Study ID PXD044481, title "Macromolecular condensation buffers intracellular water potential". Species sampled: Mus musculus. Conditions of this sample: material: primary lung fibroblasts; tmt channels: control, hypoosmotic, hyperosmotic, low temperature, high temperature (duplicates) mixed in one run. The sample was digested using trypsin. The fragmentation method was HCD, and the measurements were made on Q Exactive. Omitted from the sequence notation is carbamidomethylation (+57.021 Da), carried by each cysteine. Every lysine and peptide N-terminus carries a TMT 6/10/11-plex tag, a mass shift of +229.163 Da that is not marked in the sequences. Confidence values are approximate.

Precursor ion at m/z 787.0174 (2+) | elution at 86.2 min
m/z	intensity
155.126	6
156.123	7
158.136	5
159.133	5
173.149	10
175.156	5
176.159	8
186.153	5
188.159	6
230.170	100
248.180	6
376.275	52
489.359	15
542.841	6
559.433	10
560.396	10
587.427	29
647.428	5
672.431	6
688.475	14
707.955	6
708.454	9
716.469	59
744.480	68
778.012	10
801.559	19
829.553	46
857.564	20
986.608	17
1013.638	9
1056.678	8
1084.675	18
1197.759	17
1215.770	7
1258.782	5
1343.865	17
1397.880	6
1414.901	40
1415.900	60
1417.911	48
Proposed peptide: KELPSALK
Match confidence: very high
Close rivals: none in contention
Modifications: only the fixed ones
Molecular formula: C64[13C]12H132N13[15N]3O18
Matched intensity: 67%
Cleavages seen: 7 of 7
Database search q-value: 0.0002
Protein's organism: Mus musculus
Order not shown by the fragments: none
Ions assigned:
230.170,cleaved tag
376.275,y1+
489.359,y2+
542.841,b6++
559.433,a1+
560.396,y3+
587.427,b1+
647.428,y4+
688.475,a2+
716.469,b2+
744.480,y5+
778.012,prec-H2O++
801.559,a3+
829.553,b3+
857.564,y6+
986.608,y7+
1013.638,b5+
1056.678,a6+
1084.675,b6+
1197.759,b7+